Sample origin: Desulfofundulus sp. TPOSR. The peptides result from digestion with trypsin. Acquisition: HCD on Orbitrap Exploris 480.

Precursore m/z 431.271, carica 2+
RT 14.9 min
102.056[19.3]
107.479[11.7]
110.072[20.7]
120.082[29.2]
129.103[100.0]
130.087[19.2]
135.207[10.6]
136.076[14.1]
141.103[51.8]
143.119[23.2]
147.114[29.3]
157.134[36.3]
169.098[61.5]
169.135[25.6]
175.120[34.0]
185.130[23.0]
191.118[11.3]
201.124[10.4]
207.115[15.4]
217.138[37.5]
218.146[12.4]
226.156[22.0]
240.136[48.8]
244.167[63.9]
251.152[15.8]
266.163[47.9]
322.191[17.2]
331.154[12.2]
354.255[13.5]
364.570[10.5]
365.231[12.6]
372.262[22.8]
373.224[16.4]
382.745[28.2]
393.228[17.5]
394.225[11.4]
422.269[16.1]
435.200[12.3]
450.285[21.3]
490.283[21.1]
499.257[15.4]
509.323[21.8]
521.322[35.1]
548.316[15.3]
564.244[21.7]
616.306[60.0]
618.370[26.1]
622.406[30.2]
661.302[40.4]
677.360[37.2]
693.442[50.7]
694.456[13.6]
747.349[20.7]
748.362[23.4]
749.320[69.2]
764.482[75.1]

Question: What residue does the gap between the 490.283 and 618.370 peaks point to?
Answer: The gap is 128.087, which matches lysine (K), residue mass 128.095.

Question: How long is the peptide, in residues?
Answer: The peptide is 8 residues long.

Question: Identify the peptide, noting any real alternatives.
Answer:
1. PAALHKPK - 0.99

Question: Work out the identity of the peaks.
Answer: imm. H at 110.072, y1-H2O at 129.103, y1-NH3 at 130.087, a2 at 141.103, y1 at 147.114, b2 at 169.098, y2-H2O at 226.156, b3 at 240.136, y2 at 244.167, int(ALH) at 322.191, y3 at 372.262, y7++ at 382.745, int(AALH) at 393.228, precursor-H2O++ at 422.269, int(ALHK) at 450.285, b5 at 490.283, y4 at 509.323, b6 at 618.370, y5 at 622.406, y6 at 693.442, y7 at 764.482

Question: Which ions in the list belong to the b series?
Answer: b2, b3, b5 and b6.

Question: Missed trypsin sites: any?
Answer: Missed sites: 0.

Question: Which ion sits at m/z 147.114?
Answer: The peak at m/z 147.114 comes from y1, that is, the last residue (K), charge 1+.